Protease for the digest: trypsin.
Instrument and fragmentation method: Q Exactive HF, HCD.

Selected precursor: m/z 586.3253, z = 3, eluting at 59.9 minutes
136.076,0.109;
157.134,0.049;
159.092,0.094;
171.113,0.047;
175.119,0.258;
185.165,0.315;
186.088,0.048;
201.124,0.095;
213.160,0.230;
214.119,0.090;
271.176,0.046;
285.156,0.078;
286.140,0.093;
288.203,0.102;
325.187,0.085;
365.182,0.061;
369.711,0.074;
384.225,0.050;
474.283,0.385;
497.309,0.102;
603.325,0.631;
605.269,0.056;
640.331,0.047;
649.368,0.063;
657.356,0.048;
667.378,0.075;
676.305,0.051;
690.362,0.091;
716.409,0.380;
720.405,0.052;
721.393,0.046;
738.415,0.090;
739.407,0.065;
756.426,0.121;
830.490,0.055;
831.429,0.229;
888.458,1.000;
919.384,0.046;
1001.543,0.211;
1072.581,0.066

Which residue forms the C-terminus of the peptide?
R, that is, arginine.

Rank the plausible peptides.
LVVNASTALGDIEWIR
Conf.: very high, 99%

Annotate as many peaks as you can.
- y1, 175.12
- y2, 288.20
- y3, 474.28
- y4, 603.33
- y5, 716.41
- y6, 831.43
- y7, 888.46
- y8, 1001.54
- y9, 1072.58
- b2, 213.16
- b5, 497.31
- b8, 756.43
- y2-NH3, 271.18
- b7-H2O, 667.38
- b8-H2O, 738.42
- a2, 185.17
- int(LG), 171.11
- int(NA), 186.09
- int(VN), 214.12
- int(VNA), 285.16
- int(LGD), 286.14
- int(VVNA), 384.23
- immonium W, 159.09

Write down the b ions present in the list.
b2, b5 and b8.

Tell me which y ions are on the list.
y1, y2, y3, y4, y5, y6, y7, y8 and y9.